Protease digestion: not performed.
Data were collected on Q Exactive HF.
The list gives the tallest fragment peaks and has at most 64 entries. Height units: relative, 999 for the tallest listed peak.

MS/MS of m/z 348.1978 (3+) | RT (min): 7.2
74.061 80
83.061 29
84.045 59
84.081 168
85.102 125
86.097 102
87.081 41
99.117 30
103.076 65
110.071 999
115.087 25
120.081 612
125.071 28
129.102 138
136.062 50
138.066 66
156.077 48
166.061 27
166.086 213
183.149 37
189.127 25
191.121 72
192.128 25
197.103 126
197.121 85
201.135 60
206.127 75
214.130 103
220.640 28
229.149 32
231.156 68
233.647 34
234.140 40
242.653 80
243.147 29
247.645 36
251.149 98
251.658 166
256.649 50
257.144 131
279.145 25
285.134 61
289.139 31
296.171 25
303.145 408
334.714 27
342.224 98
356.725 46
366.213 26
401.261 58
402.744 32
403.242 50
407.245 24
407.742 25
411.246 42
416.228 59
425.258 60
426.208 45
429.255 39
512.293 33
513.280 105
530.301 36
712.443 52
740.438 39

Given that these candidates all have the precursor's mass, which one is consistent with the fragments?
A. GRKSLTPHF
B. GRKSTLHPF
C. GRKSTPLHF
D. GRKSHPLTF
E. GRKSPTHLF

C: GRKSTPLHF. Matches among the b and y ions: 6 for A, 7 for B, 10 for C, 4 for D and 5 for E.

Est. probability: 0.99
Annotated peaks: {"110.07": "imm(H)", "120.08": "imm(F)", "303.15": "y2", "166.09": "y1", "84.08": "imm(K-NH3)", "257.14": "y4++", "197.10": "b2-NH3", "513.28": "y4", "214.13": "b2", "86.10": "imm(L/I)", "342.22": "b3", "251.15": "int(LH)", "74.06": "imm(T)", "206.13": "b4-H2O++", "285.13": "y2-H2O", "416.23": "y3", "401.26": "a4", "712.44": "a7", "256.65": "b5-H2O++", "411.25": "b4-H2O", "429.26": "b4", "740.44": "b7", "530.30": "b5", "512.29": "b5-H2O"}